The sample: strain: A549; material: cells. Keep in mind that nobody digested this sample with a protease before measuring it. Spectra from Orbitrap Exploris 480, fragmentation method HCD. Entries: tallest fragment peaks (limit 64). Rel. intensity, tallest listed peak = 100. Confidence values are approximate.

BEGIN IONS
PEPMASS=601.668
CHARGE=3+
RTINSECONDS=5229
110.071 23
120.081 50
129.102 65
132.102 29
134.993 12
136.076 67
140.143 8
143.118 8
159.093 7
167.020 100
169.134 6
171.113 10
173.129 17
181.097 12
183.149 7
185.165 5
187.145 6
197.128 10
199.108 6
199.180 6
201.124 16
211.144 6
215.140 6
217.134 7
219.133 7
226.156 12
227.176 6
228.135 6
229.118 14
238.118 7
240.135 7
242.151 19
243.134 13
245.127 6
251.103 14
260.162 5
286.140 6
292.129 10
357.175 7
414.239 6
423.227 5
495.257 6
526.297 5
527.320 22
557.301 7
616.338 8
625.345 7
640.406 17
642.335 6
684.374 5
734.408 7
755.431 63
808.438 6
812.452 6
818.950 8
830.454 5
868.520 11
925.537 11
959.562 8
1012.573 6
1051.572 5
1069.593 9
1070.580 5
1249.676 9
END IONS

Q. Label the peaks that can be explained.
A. 132.102 is y1 +L | 260.162 is y2 +Q | 423.227 is y3 +Y | 734.408 is y6 +PTI | 414.239 is b4 | 527.320 is b5 +L | 640.406 is b6 +I | 755.431 is b7 +D | 868.520 is b8 +I | 925.537 is b9 +G | 1012.573 is b10 +S | 1069.593 is b11 +G | 242.151 is y2-H2O | 243.134 is y2-NH3 | 199.108 is b4-NH3++ | 1051.572 is b11-H2O | 526.297 is b11-H2O++ | 1249.676 is b13-H2O | 625.345 is b13-H2O++ | 286.140 is GDL internal | 136.076 is Imm-Y

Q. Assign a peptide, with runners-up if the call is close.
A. KGDLLIDIGSGPTIYQL
Chance of being right: 0.99
Competing matches: none in contention

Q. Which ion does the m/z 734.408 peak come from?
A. m/z 734.408 represents y6, namely the last 6 residues (PTIYQL), charge 1+.

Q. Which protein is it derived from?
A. Nicotinamide N-methyltransferase (NNMT, P40261, Homo sapiens), residues 55 to 71.